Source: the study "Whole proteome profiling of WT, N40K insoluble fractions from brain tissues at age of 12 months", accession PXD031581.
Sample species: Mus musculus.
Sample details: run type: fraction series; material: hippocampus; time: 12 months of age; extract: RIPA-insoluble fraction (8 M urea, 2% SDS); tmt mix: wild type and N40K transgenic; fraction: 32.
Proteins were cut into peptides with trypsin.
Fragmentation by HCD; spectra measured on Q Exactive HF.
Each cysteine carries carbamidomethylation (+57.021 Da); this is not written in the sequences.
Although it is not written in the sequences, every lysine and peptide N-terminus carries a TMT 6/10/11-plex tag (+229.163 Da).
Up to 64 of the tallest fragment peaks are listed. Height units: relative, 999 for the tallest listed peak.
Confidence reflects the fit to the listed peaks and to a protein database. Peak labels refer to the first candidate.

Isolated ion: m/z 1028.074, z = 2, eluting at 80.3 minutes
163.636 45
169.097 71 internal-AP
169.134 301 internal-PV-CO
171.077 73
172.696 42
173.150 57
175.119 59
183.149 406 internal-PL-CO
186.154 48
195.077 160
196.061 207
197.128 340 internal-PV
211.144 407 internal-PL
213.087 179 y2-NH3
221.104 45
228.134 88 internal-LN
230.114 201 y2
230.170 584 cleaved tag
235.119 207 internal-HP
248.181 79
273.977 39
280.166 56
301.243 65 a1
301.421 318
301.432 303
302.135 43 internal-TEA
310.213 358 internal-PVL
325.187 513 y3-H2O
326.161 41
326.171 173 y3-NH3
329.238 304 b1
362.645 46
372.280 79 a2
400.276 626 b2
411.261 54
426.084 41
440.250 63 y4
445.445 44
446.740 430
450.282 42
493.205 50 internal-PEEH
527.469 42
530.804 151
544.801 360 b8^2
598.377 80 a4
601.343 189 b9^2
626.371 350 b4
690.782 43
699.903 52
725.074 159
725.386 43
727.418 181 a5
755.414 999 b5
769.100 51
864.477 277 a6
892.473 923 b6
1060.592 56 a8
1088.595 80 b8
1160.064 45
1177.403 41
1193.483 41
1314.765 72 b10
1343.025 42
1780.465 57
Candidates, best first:
- VAPEEHPVLLTEAPLNP (confident)
Elemental formula: C91[13C]4H152N21[15N]O28; Backbone bonds with an ion: 10 of 16; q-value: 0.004; Measured neutral mass: 2054.133 Da; Residues the ladder does not order: P3-E4, P7-V8, T11-A13, P14-L15, N16-P17